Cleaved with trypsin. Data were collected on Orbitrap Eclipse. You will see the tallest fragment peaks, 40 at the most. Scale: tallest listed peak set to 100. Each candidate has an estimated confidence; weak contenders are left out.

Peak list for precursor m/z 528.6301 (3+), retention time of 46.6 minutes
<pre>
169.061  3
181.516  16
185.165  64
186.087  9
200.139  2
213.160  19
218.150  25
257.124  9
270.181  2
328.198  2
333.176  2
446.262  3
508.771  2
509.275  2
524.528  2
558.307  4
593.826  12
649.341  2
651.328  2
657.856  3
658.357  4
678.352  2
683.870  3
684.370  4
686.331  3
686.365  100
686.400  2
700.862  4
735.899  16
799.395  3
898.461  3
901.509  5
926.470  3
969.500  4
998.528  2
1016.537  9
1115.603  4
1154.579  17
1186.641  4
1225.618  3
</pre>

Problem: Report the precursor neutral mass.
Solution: 1582.868 Da = 3 × (m/z − 1.00728).

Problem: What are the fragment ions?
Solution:
ion	m/z
y2 +AK	218.150
y3 +D	333.176
y4 +L	446.262
y8	901.509
y9 +D	1016.537
y9^2	508.771
y10 +V	1115.603
y10^2	558.307
y11 +A	1186.641
y11^2	593.826
y12^2 +Q	657.856
y13^2 +G	686.365
y14^2 +V	735.899
b2 +LV	213.160
b3 +G	270.181
b13^2	683.870
y2-H2O	200.139
y9-H2O	998.528
y12-NH3^2	649.341
a2	185.165
internal GQ	186.087
internal GQA	257.124
y9^2 M+1	509.275
y12^2 M+1	658.357
b13^2 M+1	684.370

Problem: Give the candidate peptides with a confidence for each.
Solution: LVGQAVDALRDLDAK
Estimated confidence: 99%
Next best: none in contention

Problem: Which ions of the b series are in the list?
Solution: b2, b3 and b13.

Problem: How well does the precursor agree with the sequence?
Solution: We calculate m/z 528.6299, so the error is +0.4 ppm.